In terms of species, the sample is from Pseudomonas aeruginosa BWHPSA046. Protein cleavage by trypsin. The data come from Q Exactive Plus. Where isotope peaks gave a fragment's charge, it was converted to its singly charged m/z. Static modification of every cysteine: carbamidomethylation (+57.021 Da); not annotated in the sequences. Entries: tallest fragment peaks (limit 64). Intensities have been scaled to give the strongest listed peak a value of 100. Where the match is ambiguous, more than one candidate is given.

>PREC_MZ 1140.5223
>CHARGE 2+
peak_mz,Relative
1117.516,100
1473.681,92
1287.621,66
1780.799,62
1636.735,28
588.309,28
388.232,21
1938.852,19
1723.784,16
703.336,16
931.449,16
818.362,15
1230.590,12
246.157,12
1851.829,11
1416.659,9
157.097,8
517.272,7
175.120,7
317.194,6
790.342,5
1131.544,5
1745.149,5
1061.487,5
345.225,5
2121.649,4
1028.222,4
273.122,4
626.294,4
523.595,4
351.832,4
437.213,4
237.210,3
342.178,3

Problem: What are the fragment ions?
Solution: 175.120 [y1], 246.157 [y2], 317.194 [y3], 388.232 [y4], 517.272 [y5], 588.309 [y6], 703.336 [y7], 818.362 [y8], 931.449 [y9], 1117.516 [y11], 1230.590 [y12], 1287.621 [y13], 1416.659 [y14], 1473.681 [y15], 1636.735 [y16], 1723.784 [y17], 1780.799 [y18], 1851.829 [y19], 1938.852 [y20], 157.097 [b2], 342.178 [b4], 626.294 [b8-H2O], 790.342 [b9-NH3], 273.122 [int GQS]

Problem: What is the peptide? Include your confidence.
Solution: GVGQSAGSYGEGIGEIDDAEAAAR
Assignment confidence: high

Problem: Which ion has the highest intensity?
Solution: The annotation at m/z 1117.516 is y11, which stands for the last 11 residues (GEIDDAEAAAR), charge 1+.

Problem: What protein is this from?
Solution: Alpha/beta hydrolase (DT376_04785, A0A071L3S3), residues 70 to 93 (shared; other genes: 5).